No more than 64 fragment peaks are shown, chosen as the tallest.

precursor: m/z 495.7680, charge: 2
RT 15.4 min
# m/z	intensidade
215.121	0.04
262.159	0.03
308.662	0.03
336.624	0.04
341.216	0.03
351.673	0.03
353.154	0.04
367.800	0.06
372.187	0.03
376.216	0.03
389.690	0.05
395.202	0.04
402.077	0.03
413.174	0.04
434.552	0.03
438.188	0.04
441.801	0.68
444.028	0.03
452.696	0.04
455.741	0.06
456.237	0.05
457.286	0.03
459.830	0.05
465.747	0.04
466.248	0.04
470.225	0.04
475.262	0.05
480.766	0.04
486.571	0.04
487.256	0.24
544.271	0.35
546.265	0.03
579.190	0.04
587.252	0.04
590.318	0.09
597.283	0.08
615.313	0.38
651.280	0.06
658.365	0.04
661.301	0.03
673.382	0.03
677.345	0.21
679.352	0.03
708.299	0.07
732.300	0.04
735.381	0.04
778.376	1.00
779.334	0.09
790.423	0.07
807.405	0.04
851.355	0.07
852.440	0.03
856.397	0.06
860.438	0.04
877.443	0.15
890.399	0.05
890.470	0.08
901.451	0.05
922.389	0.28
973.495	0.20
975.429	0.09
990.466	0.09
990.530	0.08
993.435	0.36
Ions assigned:
| m/z | ion |
|---|---|
| 372.19 | y3-H2O |
| 376.22 | b3 |
| 389.69 | y7++ |
| 470.23 | y4-NH3 |
| 487.26 | y4 |
| 544.27 | y5 |
| 615.31 | y6 |
| 778.38 | y7 |
| 877.44 | y8 |
| 990.53 | parent |
First choice: IVYAGPENK
Conf.: very high, 99%
Elemental formula: C45H71N11O14
Precursor error: +3.3 ppm
Bond coverage: 5 of 8
Taxon: Brucella abortus
Stretches of unproven order: P6-K9

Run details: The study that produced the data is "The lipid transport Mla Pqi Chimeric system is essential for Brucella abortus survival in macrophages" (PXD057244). The sample was prepared from Brucella abortus. Cells lysed with DDM buffer and sonicated; avidin blocking; MpcA-StrepTag affinity purification on MagStrep XT beads; FASP tryptic digestion; LC-MS/MS on a timsTOF Pro. Recorded for this sample: material: cell lysate; extract: Strep-tag affinity pull-down of MpcA (MagStrep XT beads). The digestion used trypsin. Tandem mass spectra were obtained on timsTOF Pro.